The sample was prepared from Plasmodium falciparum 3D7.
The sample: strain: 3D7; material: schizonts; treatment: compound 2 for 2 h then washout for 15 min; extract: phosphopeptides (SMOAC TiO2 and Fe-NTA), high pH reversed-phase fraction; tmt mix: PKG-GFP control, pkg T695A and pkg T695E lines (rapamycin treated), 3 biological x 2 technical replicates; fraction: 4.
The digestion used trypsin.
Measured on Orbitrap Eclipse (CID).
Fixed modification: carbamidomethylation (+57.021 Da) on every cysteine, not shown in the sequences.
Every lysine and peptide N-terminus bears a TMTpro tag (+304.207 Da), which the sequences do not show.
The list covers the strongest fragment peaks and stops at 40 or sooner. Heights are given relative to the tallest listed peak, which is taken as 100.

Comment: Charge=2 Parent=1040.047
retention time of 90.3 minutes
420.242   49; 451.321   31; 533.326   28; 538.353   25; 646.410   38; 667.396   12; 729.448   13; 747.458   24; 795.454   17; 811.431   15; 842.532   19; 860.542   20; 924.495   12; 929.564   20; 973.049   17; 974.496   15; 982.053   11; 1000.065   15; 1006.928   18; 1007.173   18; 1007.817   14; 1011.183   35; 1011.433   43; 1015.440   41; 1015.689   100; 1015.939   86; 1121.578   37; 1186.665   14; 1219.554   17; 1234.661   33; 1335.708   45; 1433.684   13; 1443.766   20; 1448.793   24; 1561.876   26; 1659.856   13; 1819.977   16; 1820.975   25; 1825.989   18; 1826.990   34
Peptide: DILTLS[+79.9663]QEQESK [0.99]
Monoisotopic mass: 2078.0794 Da | Intensity explained: 51% | Cleavages seen: 10 of 11 | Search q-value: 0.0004 | Protein: phosphoenolpyruvate carboxykinase (ATP) (PF3D7_1342800, Q8IDR1) | Order not shown by the fragments: S6-Q7
Interpreted peaks:
451.32 → y1 +K
538.35 → y2 +S
667.40 → y3 +E
795.45 → y4 +Q
924.50 → y5 +E
1219.55 → y7 +S[+79.9663]Q
1433.68 → y9 +TL
1659.86 → y11 +IL
420.24 → b1 +D
533.33 → b2 +I
646.41 → b3 +L
747.46 → b4 +T
860.54 → b5 +L
1121.58 → y7-H3PO4
1234.66 → y8-H3PO4
1335.71 → y9-H3PO4
1448.79 → y10-H3PO4
1561.88 → y11-H3PO4
729.45 → b4-H2O
842.53 → b5-H2O
929.56 → b6-H3PO4
1186.67 → b8-H3PO4
1443.77 → b10-H3PO4